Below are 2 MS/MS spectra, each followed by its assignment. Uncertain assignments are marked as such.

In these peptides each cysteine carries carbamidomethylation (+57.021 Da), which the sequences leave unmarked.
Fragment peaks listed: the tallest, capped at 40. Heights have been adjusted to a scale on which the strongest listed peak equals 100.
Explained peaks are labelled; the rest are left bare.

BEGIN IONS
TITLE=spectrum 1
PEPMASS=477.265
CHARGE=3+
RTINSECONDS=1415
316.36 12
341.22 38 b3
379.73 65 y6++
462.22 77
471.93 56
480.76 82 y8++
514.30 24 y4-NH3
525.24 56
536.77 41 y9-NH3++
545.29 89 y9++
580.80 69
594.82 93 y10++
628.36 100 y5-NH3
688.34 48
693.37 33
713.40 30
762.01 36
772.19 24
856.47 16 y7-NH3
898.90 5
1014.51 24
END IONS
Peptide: QLVESDINSLRR, probability 90%
Cleavages seen: 4 of 11
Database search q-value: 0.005
Residues whose order the peaks leave open: Q1-L2, S5-D6, I7-R12

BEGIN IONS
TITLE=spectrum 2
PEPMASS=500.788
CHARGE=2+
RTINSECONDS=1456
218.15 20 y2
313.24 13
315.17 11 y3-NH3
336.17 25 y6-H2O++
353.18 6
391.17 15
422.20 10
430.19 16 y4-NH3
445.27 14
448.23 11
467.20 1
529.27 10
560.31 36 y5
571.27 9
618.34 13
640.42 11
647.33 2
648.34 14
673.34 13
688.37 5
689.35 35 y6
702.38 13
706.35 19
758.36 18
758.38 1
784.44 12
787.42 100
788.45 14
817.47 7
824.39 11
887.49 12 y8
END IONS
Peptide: LVVEIDNAK, probability 75%

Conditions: Protein digestion was performed with trypsin. Tandem mass spectra were obtained on Q Exactive.